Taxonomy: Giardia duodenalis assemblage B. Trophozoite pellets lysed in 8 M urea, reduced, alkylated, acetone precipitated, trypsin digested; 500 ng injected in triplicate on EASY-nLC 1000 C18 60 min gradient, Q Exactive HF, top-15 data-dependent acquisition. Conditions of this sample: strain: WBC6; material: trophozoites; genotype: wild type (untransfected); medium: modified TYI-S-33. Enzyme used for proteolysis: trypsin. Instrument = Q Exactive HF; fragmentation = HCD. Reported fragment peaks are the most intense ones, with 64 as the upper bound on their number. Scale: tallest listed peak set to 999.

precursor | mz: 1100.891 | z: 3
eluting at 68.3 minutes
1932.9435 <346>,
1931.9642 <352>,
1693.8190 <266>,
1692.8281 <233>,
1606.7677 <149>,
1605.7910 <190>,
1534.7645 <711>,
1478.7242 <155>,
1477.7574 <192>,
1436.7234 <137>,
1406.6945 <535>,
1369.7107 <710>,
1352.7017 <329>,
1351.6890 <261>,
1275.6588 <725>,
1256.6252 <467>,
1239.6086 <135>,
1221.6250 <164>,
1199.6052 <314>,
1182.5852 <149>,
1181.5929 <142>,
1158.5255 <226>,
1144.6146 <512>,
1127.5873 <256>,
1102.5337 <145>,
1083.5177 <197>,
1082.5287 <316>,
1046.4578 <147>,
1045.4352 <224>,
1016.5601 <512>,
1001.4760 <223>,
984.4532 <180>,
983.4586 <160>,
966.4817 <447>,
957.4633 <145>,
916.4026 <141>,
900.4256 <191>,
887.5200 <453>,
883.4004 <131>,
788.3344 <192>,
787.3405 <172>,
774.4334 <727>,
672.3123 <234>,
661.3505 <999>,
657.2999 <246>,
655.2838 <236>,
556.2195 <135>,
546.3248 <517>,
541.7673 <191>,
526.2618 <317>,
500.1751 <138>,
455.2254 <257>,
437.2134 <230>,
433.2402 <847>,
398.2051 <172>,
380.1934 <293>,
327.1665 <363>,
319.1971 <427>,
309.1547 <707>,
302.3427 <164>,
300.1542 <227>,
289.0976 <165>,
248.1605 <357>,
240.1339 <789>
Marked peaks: 240.13 internal-PAA | 248.16 y2 | 289.10 b3 | 319.20 y3 | 327.17 internal-PAAS | 398.21 internal-PAASA | 433.24 y4 | 455.23 internal-PAASAG | 546.32 y5 | 556.22 b6-NH3 | 655.28 b7-NH3 | 661.35 y6 | 672.31 b7 | 774.43 y7 | 787.34 b8 | 883.40 b9-NH3 | 887.52 y8 | 900.43 b9 | 966.48 y19++ | 983.46 b10-H2O | 984.45 b10-NH3 | 1001.48 b10 | 1016.56 y9 | 1082.53 b11-H2O | 1083.52 b11-NH3 | 1127.59 y10-NH3 | 1144.61 y10 | 1181.59 b12-H2O | 1182.59 b12-NH3 | 1199.61 b12 | 1239.61 b13-NH3 | 1256.63 b13 | 1275.66 y11 | 1351.69 b14-H2O | 1352.70 b14-NH3 | 1369.71 b14 | 1406.69 y12 | 1534.76 y14 | 1605.79 y15 | 1692.83 y16 | 1693.82 y16 isotope | 1931.96 y19
Match: AC(cam)GLGNVDLTVVGIPAASAGAMMQEIIDLNATK (confidence 0.99)
Modifications: carbamidomethylation on C2
Formula: C140H238N38O47S3
Theoretical neutral mass: 3299.6564 Da
Backbone bonds with an ion: 22 of 32
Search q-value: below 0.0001
Precursor neutral mass: 3299.651 Da